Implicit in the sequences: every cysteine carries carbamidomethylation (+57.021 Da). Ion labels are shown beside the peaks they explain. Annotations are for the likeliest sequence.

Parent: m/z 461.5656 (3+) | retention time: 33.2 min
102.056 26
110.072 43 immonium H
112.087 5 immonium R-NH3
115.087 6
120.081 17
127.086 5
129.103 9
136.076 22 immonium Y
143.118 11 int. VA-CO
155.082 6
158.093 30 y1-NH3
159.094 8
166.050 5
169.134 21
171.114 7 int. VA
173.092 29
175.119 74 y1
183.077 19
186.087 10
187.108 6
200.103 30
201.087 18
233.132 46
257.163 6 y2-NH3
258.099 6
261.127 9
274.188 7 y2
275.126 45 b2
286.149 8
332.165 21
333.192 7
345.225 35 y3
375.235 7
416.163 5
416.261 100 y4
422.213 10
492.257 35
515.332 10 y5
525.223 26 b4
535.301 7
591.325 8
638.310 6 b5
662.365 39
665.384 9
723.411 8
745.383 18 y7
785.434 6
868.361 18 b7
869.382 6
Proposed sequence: HHSYLDDVAAVR
Chance of being right: 99%
Close rivals: n/a
Modified residues: none
Chemical formula: C60H91N19O19
Precursor error: +0.8 ppm
Protein match: Type II 3-dehydroquinate dehydratase (aroQ, A0ACD4BAY3)
Order not fixed by the main ion series: S3-Y4

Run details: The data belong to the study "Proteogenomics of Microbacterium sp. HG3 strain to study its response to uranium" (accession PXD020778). The material is from Microbacterium sp. Experimental condition: strain: HG3. The protein sample was treated with trypsin for digestion. Spectrometer: Q Exactive HF.